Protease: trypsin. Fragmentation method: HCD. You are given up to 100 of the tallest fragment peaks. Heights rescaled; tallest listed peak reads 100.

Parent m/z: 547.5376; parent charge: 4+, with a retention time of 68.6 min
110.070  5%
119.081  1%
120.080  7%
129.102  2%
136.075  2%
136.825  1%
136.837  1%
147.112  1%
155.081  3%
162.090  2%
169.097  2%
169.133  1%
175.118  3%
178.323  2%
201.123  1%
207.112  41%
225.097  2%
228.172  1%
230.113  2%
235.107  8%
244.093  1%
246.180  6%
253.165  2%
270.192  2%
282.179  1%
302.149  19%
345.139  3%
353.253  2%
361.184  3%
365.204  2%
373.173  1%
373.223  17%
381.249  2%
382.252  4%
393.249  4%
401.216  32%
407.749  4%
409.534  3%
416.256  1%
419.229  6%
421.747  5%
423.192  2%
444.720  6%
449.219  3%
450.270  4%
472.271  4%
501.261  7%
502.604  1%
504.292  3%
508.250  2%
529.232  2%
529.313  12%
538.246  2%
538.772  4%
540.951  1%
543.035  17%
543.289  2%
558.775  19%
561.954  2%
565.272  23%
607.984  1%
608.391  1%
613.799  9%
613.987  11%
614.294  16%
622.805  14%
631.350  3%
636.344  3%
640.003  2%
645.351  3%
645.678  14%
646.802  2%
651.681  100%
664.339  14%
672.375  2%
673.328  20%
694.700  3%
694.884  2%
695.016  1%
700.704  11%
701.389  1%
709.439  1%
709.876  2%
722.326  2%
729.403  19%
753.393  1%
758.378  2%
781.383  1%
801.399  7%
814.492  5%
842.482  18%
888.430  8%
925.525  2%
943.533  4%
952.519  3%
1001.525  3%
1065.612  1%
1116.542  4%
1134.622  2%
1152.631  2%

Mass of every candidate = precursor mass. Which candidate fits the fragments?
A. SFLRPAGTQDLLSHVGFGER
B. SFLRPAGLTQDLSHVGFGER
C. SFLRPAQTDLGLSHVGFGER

The answer is B. b and y ions matched in the spectrum: 20 for A, 27 for B and 18 for C.

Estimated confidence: firm
Fragment assignments:
| m/z | ion |
|---|---|
| 651.681 | y18+++ |
| 207.112 | a2 |
| 565.272 | y5 |
| 673.328 | y12++ |
| 558.775 | y10++ |
| 729.403 | b7 |
| 842.482 | b8 |
| 543.035 | precursor-H2O++++ |
| 614.294 | y11-NH3++ |
| 664.339 | y6 |
| 622.805 | y11++ |
| 613.987 | y17+++ |
| 700.704 | y19+++ |
| 613.799 | y11-H2O++ |
| 235.107 | b2 |
| 888.430 | y8 |
| 120.080 | imm. F |
| 501.261 | y9++ |
| 801.399 | y7 |
| 444.720 | y8++ |
| 814.492 | a8 |
| 421.747 | b8++ |
| 110.070 | imm. H |
| 472.271 | b9++ |
| 1116.542 | y10 |
| 943.533 | b9 |
| 175.118 | y1 |
| 504.292 | b4 |
| 361.184 | y3 |
| 449.219 | y12+++ |
| 345.139 | internal TQD |
| 543.289 | precursor-H2O++++ M+1 |
| 230.113 | internal TQ |
| 561.954 | y16+++ |
| 758.378 | y14++ |
| 508.250 | y4 |
| 270.192 | internal LR |
| 365.204 | b7++ |
| 225.097 | internal SH |
| 169.097 | internal PA |
| 925.525 | b9-H2O |
| 244.093 | internal QD |
| 201.123 | internal LS |
| 753.393 | b14-H2O++ |